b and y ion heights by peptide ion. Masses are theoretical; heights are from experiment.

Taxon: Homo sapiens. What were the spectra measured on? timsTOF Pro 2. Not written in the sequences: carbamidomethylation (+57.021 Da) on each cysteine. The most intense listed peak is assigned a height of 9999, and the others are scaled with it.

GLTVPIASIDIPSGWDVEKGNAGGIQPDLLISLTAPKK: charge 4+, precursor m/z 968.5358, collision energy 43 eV
272.160 / 9999 (b3), 371.229 / 8066 (b4), 372.261 / 4665 (y3), 443.298 / 4133 (y4), 648.400 / 4934 (y12++),
652.403 / 6865 (b7), 712.430 / 5468 (y13++), 744.461 / 4665 (y7), 1075.613 / 4865 (y21++), 1083.714 / 3999 (y10),
1198.741 / 4733 (y11), 1295.793 / 5131 (y12), 1396.253 / 1466 (y27++)

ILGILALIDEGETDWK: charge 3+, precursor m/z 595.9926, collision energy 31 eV
227.175 / 3371 (b2), 284.197 / 2199 (b3), 333.192 / 2800 (y2), 448.219 / 1886 (y3), 510.365 / 2314 (b5),
549.267 / 629 (y4), 581.402 / 9999 (b6), 678.309 / 2314 (y5), 694.486 / 3886 (b7), 735.331 / 3542 (y6),
864.373 / 3713 (y7), 922.597 / 2915 (b9), 979.400 / 5742 (y8), 1092.484 / 2199 (y9)

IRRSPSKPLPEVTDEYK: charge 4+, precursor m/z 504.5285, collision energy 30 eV
213.650 / 948 (b3++), 270.192 / 721 (b2), 310.176 / 5898 (y2), 328.150 / 1350 (y5++), 349.209 / 1052 (b6++),
413.256 / 3442 (b7++), 426.294 / 1185 (b3), 439.219 / 1681 (y3), 461.783 / 1319 (b8++), 490.732 / 2103 (y8++),
518.325 / 9999 (b9++), 554.246 / 1072 (y4), 566.851 / 412 (b10++), 610.378 / 1670 (b5), 631.372 / 4782 (b11++),
655.293 / 6742 (y5), 680.907 / 907 (b12++), 697.410 / 732 (b6), 731.430 / 1577 (b13++), 754.362 / 2226 (y6),
788.944 / 1134 (b14++), 825.505 / 319 (b7), 853.465 / 711 (b15++), 883.404 / 2052 (y7), 922.558 / 845 (b8),
980.457 / 2978 (y8), 1190.594 / 619 (y10)

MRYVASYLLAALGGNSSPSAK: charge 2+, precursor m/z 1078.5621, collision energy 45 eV
402.235 / 9999 (y4), 576.299 / 8715 (y6), 747.363 / 4863 (y8), 804.385 / 5043 (y9), 984.497 / 3027 (b8),
988.506 / 8349 (y11), 1059.543 / 5322 (y12), 1168.618 / 2202 (b10), 1239.655 / 5961 (b11), 1606.844 / 3393 (y17),
1667.857 / 5136 (b16)

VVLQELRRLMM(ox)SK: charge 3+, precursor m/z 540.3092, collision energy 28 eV
312.228 / 2425 (b3), 497.811 / 2959 (b8++), 525.799 / 3462 (y8++), 569.329 / 1153 (b5), 590.320 / 4111 (y9++),
619.874 / 2456 (b10++), 654.350 / 3520 (y10++), 710.892 / 9999 (y11++), 736.907 / 2929 (b12++), 760.426 / 5590 (y12++)

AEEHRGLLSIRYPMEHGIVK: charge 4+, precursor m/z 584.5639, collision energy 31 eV
246.181 / 5634 (y2), 359.265 / 5229 (y3), 416.287 / 6396 (y4), 453.743 / 1371 (b8++), 467.188 / 4111 (b4),
537.276 / 8730 (y9++), 553.346 / 2436 (y5), 623.290 / 5278 (b5), 631.852 / 2081 (b11++), 713.383 / 7768 (b12++),
715.385 / 6191 (y12++), 761.910 / 4873 (b13++), 771.927 / 2893 (y13++), 793.395 / 558 (b7), 813.429 / 3603 (y7),
827.430 / 4213 (b14++), 856.979 / 4467 (y15++), 891.951 / 9999 (b15++), 910.482 / 2284 (y8), 988.992 / 3095 (b17++),
993.511 / 4265 (b9), 1073.545 / 3095 (y9)

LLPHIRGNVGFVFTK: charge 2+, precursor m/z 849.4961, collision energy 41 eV
227.175 / 8114 (b2), 248.160 / 9999 (y2), 395.229 / 8695 (y3), 461.287 / 4926 (b4), 494.297 / 9779 (y4),
574.371 / 3840 (b5), 641.366 / 9130 (y5), 698.387 / 1957 (y6), 730.472 / 4709 (b6), 901.537 / 5795 (b8),
911.499 / 6523 (y8), 968.520 / 4274 (y9), 1000.605 / 6376 (b9), 1057.626 / 4565 (b10), 1124.621 / 6523 (y10),
1204.695 / 5146 (b11), 1237.705 / 5361 (y11), 1303.763 / 7099 (b12), 1374.764 / 5869 (y12), 1450.832 / 3767 (b13),
1471.817 / 724 (y13)

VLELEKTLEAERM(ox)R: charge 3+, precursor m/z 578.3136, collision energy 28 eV
342.202 / 4860 (b3), 455.286 / 3069 (b4), 575.306 / 3147 (y9++), 584.329 / 2151 (b5), 628.343 / 7367 (b11++),
639.827 / 9999 (y10++), 696.369 / 9599 (y11++), 817.433 / 4899 (y13++), 1149.604 / 2668 (y9), 1278.647 / 4023 (y10)

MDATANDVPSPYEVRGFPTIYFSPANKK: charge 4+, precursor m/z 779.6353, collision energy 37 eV
644.373 / 7441 (y6), 719.266 / 3083 (b7), 791.441 / 3684 (y7), 813.444 / 827 (y14++), 818.335 / 3232 (b8),
954.504 / 6689 (y8), 1057.557 / 9999 (y18++), 1149.599 / 827 (y20++), 1199.134 / 7143 (y21++), 1265.689 / 5039 (y11)

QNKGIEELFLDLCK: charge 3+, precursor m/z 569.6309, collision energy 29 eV
307.143 / 6210 (y2), 398.207 / 5048 (y6++), 400.201 / 5908 (b7++), 420.228 / 5151 (y3), 428.225 / 5200 (b4),
454.749 / 9999 (y7++), 530.277 / 7778 (b9++), 535.254 / 4797 (y4), 541.309 / 5351 (b5), 648.339 / 3232 (y5),
670.352 / 3132 (b6), 732.892 / 4597 (y12++), 789.913 / 1111 (y13++), 795.407 / 5859 (y6), 799.394 / 5961 (b7),
908.491 / 4899 (y7), 912.479 / 2070 (b8), 1037.534 / 1212 (y8), 1059.547 / 2121 (b9), 1166.576 / 4697 (y9)

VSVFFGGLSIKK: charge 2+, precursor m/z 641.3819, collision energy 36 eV
275.208 / 4929 (y2), 286.176 / 4284 (b3), 433.245 / 3713 (b4), 475.324 / 3999 (y4), 588.408 / 3571 (y5),
645.429 / 3857 (y6), 694.356 / 1821 (b7), 702.451 / 6323 (y7), 807.440 / 2785 (b8), 849.519 / 4499 (y8),
996.588 / 9999 (y9), 1095.656 / 857 (y10), 1135.651 / 4855 (b11), 1182.688 / 2071 (y11)